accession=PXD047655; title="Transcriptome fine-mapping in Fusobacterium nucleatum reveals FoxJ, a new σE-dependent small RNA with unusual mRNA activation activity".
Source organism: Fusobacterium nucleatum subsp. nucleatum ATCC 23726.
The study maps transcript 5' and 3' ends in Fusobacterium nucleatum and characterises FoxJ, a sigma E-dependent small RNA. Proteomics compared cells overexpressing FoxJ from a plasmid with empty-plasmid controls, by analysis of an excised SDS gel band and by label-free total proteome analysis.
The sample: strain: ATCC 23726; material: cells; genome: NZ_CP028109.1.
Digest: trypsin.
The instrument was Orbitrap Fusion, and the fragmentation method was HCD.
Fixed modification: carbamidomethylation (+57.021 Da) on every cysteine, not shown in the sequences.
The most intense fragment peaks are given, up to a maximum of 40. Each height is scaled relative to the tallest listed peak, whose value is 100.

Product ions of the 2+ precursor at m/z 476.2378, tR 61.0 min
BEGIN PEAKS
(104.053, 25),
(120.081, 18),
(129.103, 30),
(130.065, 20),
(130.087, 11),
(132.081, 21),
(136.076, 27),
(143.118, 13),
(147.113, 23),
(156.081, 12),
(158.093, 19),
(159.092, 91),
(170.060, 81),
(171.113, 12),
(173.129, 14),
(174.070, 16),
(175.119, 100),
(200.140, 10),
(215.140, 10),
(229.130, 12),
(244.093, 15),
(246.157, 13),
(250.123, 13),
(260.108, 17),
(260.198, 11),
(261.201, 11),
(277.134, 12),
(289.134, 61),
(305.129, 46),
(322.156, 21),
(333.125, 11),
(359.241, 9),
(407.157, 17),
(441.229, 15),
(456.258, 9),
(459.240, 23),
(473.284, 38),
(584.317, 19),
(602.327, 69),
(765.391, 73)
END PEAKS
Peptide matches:
- WYENIAR (firm, 99%)
Modifications: none
Chemical formula: C44H62N12O12
Observed mass: 950.461 Da
Explained peaks: 136.08 [imm. Y]; 158.09 [y1-17]; 159.09 [imm. W]; 175.12 [y1]; 229.13 [y2-17]; 244.09 [int(EN)]; 246.16 [y2]; 322.16 [a2]; 359.24 [y3]; 407.16 [int(YEN)]; 456.26 [y4-17]; 473.28 [y4]; 584.32 [y5-18]; 602.33 [y5]; 765.39 [y6]